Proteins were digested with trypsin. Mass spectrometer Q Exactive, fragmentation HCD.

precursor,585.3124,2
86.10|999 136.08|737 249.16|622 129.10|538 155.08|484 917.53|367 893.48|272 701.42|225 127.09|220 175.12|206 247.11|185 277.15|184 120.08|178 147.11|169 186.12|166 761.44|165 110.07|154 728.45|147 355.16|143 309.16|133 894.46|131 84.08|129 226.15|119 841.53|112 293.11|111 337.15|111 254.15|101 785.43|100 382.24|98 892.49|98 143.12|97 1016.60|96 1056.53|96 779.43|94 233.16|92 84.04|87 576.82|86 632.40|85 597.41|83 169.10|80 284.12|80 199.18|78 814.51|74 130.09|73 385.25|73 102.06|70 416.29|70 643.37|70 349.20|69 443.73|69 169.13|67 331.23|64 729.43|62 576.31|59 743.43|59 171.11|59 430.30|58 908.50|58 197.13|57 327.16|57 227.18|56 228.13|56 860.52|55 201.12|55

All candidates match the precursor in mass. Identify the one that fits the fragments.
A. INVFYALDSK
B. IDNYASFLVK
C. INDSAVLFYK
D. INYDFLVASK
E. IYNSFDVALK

E
The matched b and y ions number 3 for A, 2 for B, 3 for C, 4 for D and 7 for E.

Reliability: 99%
Fragment annotation:
84.08	immonium K-17
86.10	immonium L/I
120.08	immonium F
129.10	y1-18
130.09	y1-17
136.08	immonium Y
147.11	y1
249.16	a2
277.15	b2
331.23	y3
430.30	y4
576.31	precursor-18^2
779.43	y7
893.48	y8
1056.53	y9
Another precursor seems to contribute: GKYEIEGHIMVLPIR (3+), giving y1 175.12, b2 186.12, y3 385.25, y5 597.41, y6 728.45, y7 841.53